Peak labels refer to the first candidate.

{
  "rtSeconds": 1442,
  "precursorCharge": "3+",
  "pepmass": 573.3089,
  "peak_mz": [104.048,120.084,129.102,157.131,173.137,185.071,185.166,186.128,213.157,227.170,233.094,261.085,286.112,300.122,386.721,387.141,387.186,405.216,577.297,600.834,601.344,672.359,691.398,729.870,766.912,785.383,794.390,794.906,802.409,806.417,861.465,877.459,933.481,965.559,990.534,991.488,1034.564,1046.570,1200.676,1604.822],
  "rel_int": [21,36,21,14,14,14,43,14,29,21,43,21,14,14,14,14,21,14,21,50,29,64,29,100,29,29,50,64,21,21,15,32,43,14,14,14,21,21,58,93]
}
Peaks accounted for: 691.398 y6; 806.417 y7 +D; 877.459 y8 +A; 990.534 y9 +L; 1200.676 y11 +PL; 600.834 y11++; 1604.822 y15; 129.102 y1-H2O; 794.390 y15-NH3++
Peptide candidates: {"ISDTTPLLADFRPSGK": "90%"}
Theoretical neutral mass: 1716.9046 Da | Backbone bonds with an ion: 6 of 15 | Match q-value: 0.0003 | Order not shown by the fragments: S2-T5, P6-L7, F11-K16

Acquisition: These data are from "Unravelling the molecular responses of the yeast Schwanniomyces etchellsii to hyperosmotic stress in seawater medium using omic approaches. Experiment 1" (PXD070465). Sample conditions: organism: Schwanniomyces etchellsii; strain: CECT 11406; material: yeast cells. Enzyme: trypsin. Data were collected on TripleTOF 6600+.